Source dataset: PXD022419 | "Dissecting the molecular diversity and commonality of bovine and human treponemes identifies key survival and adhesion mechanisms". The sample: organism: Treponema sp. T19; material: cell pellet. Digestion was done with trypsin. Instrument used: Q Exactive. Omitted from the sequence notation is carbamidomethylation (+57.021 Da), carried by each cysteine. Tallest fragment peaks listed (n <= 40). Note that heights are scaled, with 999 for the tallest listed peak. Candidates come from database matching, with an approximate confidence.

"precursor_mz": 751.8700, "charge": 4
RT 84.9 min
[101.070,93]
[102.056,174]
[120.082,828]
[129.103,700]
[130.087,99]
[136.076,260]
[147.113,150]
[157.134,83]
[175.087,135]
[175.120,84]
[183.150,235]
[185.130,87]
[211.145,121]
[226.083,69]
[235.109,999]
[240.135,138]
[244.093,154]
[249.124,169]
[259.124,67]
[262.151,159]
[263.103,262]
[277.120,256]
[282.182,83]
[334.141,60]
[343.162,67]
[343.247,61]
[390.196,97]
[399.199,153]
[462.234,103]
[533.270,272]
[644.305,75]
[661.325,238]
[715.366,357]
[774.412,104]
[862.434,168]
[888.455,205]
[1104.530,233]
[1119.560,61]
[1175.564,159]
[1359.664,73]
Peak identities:
  147.113 y1+ +K
  715.366 y6+
  862.434 y7+ +F
  263.103 b2+ +DF
  334.141 b3+ +A
  129.103 y1-H2O+
  130.087 y1-NH3+
  235.109 a2+
  282.182 PIA internal
  343.162 NEV internal
  101.070 Q immonium
  102.056 E immonium
  120.082 F immonium
Top candidate: DFAQNEVKPIAAEVDEEEKFPEENVK
Posterior probability: 60%
Observed mass: 3003.451 Da